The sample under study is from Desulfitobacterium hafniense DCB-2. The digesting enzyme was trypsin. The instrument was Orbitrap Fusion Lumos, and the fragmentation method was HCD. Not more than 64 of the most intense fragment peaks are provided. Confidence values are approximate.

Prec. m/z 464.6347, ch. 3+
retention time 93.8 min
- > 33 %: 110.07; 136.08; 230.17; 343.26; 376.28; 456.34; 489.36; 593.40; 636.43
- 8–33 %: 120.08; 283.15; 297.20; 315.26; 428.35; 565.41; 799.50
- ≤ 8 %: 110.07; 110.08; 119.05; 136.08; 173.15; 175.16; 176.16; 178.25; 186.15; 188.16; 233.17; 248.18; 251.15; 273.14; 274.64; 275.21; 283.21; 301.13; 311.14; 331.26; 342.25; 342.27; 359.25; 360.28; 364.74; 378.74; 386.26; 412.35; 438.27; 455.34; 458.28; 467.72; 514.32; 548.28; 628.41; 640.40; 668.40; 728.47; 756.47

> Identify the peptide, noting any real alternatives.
{"[TMT6plex]-IIHYFIK[TMT6plex]": "99%"}

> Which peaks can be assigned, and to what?
b2 = 456.34; immonium Y = 136.08; immonium H = 110.07; b1 = 343.26; y1 = 376.28; y2 = 489.36; b3 = 593.40; tag ion = 230.17; y3 = 636.43; b3²⁺ = 297.20; a1 = 315.26; a3 = 565.41; immonium F = 120.08; a2 = 428.35; y4 = 799.50; YF-CO internal = 283.15; b4²⁺ = 378.74; b4 = 756.47; HY-CO internal = 273.14; YF internal = 311.14; HY internal = 301.13; y1-NH3 = 359.25; a4 = 728.47; IH internal = 251.15

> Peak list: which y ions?
y1, y2, y3 and y4.

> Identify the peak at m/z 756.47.
Assignment for m/z 756.47: b4, i.e. the first 4 residues (IIHY), charge 1+.

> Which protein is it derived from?
HTH OST-type domain-containing protein (Dhaf_2652, B8FW66), residues 241 to 247.

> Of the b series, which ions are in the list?
b1, b2, b3 and b4.